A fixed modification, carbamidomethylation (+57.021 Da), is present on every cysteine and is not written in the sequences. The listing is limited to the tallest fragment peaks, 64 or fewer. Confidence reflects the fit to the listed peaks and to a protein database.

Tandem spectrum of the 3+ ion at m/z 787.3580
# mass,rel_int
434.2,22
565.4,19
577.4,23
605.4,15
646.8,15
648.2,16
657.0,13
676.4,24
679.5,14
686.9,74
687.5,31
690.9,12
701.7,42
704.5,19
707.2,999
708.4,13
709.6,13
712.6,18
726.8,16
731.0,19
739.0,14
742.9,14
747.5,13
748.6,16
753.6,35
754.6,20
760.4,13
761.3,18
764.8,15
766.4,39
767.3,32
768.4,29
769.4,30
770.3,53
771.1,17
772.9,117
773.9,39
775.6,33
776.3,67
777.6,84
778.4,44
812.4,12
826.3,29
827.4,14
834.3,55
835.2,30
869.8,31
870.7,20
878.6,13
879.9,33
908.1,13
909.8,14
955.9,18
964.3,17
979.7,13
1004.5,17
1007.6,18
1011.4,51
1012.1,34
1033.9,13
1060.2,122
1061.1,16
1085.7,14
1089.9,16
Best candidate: ELPPWAIFNGEEEFNMTTGR with a sodium ion in place of a proton (+21.982 Da) (unlocalised)
How sure: 40%
Lower-ranked matches: something unlisted, probability 60%
Observed mass: 2359.052 Da
Peaks accounted for: y4 (434.2); y7 (826.3); y13^2 (777.6); y7 13C (827.4)

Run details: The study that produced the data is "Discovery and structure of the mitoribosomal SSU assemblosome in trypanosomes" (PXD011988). The biological material was derived from Trypanosoma brucei brucei TREU927. Sample conditions: strain: TREU927; material: affinity-purified mitoribosomal small subunit assembly intermediate. The digesting enzyme was trypsin. Instrument: LTQ Orbitrap Elite. Fragment m/z values are accurate only to about 0.5.